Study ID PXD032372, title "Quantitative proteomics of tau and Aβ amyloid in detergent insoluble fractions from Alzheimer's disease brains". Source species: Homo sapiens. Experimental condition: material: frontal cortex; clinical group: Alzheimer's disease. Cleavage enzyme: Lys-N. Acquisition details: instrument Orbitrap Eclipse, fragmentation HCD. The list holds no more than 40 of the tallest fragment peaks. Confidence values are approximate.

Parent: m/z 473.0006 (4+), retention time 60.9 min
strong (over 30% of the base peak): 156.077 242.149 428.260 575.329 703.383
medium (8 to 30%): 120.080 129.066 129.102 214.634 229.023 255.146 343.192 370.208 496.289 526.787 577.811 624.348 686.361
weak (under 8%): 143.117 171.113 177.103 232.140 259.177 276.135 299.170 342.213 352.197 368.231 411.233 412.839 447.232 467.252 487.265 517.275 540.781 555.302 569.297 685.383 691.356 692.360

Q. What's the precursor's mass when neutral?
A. 1887.973 Da, obtained as 4 × (m/z − 1.00728).

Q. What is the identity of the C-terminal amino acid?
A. Histidine [H].

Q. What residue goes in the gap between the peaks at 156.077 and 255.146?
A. Between the peaks lies a gap of 99.069, matching valine (V), for which the residue mass is 99.068.

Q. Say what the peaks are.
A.
m/z 120.080: imm(F)
m/z 156.077: y1+
m/z 242.149: GAL internal
m/z 255.146: y2+
m/z 368.231: y3+
m/z 447.232: b4+
m/z 467.252: b9++
m/z 487.265: PKGFG internal
m/z 496.289: y5+
m/z 540.781: b10++
m/z 569.297: b11++
m/z 624.348: y7+

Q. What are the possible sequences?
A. KNFGPKGFGFGQGAGALVH
Estimated confidence: 99%